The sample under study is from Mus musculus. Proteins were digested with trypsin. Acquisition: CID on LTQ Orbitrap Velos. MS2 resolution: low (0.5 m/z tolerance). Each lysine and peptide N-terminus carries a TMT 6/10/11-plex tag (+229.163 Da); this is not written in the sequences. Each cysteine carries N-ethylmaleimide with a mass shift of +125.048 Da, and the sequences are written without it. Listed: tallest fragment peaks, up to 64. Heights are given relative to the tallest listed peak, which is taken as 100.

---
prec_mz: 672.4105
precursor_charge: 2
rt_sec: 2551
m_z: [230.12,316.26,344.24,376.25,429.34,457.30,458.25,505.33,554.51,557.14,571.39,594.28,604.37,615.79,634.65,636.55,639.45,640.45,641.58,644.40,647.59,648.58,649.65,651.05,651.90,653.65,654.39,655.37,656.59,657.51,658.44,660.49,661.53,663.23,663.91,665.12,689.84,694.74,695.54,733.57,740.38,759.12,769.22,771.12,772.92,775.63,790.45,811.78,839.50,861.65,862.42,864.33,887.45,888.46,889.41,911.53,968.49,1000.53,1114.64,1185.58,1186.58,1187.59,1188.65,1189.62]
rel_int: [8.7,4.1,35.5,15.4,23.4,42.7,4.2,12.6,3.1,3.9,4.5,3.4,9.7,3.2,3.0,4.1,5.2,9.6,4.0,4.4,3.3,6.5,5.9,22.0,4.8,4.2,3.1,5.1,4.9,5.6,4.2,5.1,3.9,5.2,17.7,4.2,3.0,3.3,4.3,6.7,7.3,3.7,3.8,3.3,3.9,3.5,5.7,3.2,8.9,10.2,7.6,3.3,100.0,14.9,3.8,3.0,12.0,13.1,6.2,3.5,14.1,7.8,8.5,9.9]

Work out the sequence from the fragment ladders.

In neutral form, the 2+ precursor at m/z 672.4105 has a mass of 1342.806 Da.

y ions read from the C-terminal end; the starting point is water plus a proton (19.018):
y1 376.25: +357.23 = K(+229.16)
y2 505.33: +129.08 = E
y3 604.37: +99.04 = V
y4 790.45: +186.08 = W
y5 887.45: +97.00 = P
y6 1000.53: +113.08 = L/I
Delta mass, final y ion to intact peptide (MH+): 343.28 = N with the terminal +229.16

b series, reading in from the N-terminus, initial value a proton (1.007):
b1 344.24: +343.23 = N with the terminal +229.16
b2 457.30: +113.06 = L/I
b4 740.38: +283.08 = a gap that fits P + W (order open)
b5 839.50: +99.12 = V
b6 968.49: +128.99 = E
Delta (MH+ - H2O - last b): 357.31 = K(+229.16)

With a calculated mass of 1342.801 Da, NLPWVEK is the matched peptide. The mass differences alone cannot distinguish L from I.

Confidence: secure
Fragment assignments:
| m/z | ion |
|---|---|
| 887.45 | y5 |
| 457.30 | b2 |
| 344.24 | b1 |
| 429.34 | a2 |
| 376.25 | y1 |
| 888.46 | y5 isotope |
| 1000.53 | y6 |
| 505.33 | y2 |
| 968.49 | b6 |
| 604.37 | y3 |
| 839.50 | b5 |
| 740.38 | b4 |
| 790.45 | y4 |
| 458.25 | b2 isotope |
| 316.26 | a1 |